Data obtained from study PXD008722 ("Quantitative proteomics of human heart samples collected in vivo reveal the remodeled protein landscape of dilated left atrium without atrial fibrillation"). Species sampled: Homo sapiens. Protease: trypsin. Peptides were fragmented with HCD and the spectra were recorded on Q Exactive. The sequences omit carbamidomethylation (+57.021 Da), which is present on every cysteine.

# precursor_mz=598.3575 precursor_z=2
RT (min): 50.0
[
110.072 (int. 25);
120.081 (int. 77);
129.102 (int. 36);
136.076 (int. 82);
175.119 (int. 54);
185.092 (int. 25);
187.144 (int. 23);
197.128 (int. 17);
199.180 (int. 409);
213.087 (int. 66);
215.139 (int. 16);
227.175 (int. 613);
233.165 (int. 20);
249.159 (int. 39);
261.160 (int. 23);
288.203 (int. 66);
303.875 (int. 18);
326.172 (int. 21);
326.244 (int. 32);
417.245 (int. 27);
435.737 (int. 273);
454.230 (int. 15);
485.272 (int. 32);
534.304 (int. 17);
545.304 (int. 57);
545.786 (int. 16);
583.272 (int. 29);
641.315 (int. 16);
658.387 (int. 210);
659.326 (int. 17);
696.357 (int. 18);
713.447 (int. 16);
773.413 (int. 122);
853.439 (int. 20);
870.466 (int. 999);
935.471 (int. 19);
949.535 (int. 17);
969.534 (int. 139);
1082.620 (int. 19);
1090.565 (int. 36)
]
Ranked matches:
- LLVPDIQEIR, probability 0.99
Theoretical neutral mass: 1194.6972 Da; Share of listed intensity explained: 86%; Taxon: Homo sapiens; Neutral mass: 1194.700 Da; Order not shown by the fragments: none
What each peak is: 175.119 y1, 185.092 internal-PD-CO, 197.128 internal-VP, 199.180 a2, 213.087 internal-PD, 227.175 b2, 288.203 y2, 326.172 internal-PDI, 326.244 b3, 417.245 y3, 435.737 y7(2+), 454.230 internal-PDIQ, 485.272 y8(2+), 545.304 y4, 583.272 internal-PDIQE, 658.387 y5, 696.357 internal-PDIQEI, 773.413 y6, 853.439 y7-NH3, 870.466 y7, 969.534 y8, 1082.620 y9